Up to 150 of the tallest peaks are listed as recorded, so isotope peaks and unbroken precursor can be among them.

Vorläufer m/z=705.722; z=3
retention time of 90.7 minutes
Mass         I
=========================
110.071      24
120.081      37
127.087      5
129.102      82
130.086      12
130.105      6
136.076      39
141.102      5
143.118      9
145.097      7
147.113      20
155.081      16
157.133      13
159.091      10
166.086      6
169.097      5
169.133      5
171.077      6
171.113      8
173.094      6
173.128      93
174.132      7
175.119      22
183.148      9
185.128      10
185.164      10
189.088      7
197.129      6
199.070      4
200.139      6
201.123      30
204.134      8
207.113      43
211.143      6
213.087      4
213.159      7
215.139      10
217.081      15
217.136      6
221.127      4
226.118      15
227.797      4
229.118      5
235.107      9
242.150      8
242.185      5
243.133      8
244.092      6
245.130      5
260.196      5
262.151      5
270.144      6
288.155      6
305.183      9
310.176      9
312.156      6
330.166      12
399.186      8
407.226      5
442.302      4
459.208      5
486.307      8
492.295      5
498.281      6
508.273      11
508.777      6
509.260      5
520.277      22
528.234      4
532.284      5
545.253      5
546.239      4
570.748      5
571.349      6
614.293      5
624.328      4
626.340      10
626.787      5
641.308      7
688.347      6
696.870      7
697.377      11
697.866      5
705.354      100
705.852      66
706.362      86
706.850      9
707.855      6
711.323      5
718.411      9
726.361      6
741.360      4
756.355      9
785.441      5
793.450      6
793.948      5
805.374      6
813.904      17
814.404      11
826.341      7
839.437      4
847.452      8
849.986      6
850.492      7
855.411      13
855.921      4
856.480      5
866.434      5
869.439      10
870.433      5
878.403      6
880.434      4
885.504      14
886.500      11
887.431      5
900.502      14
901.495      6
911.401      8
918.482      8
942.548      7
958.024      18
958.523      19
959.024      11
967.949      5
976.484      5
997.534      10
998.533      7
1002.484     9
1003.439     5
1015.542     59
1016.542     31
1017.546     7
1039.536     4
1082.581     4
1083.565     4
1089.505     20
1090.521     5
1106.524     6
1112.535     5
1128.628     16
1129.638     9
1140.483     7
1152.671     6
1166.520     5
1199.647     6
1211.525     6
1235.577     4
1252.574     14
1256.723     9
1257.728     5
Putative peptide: SLSELESLKLPAESNEKIK 99%
Modified residues: none
Monoisotopic mass: 2114.1471 Da
Bonds covered: 12 of 18
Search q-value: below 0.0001
Protein match: Oxysterol-binding protein 1 (Osbp, Q3B7Z2)
Location: 236-254
Organism: Mus musculus
Measured neutral mass: 2114.144 Da
Peak assignments: 129.102: y1-H2O, 130.086: y1-NH3, 130.105: y1-H2O isotope, 147.113: y1, 173.128: a2, 174.132: a2 isotope, 201.123: b2, 242.185: y2-H2O, 260.196: y2, 270.144: b3-H2O, 288.155: b3, 312.156: internal-LSE-H2O, 330.166: internal-LSE, 399.186: b4-H2O, 442.302: internal-SLKL, 459.208: internal-SELE, 508.273: y9²⁺, 508.777: y9²⁺ isotope, 626.340: b12-NH3²⁺, 641.308: b6-H2O, 718.411: y6, 793.450: y14²⁺, 793.948: y14²⁺ isotope, 847.452: y7, 849.986: y15²⁺, 850.492: y15²⁺ isotope, 918.482: y8, 958.024: y17²⁺, 958.523: y17²⁺ isotope, 959.024: y17²⁺ 2nd isotope, 997.534: y9-H2O, 998.533: y9-H2O isotope, 1015.542: y9, 1016.542: y9 isotope, 1017.546: y9 2nd isotope, 1128.628: y10, 1129.638: y10 isotope, 1256.723: y11, 1257.728: y11 isotope

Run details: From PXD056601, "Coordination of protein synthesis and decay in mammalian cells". Organism of origin: Mus musculus. The digest was prepared with trypsin. For these measurements the instrument was Orbitrap Exploris 480 and fragmentation was done by HCD.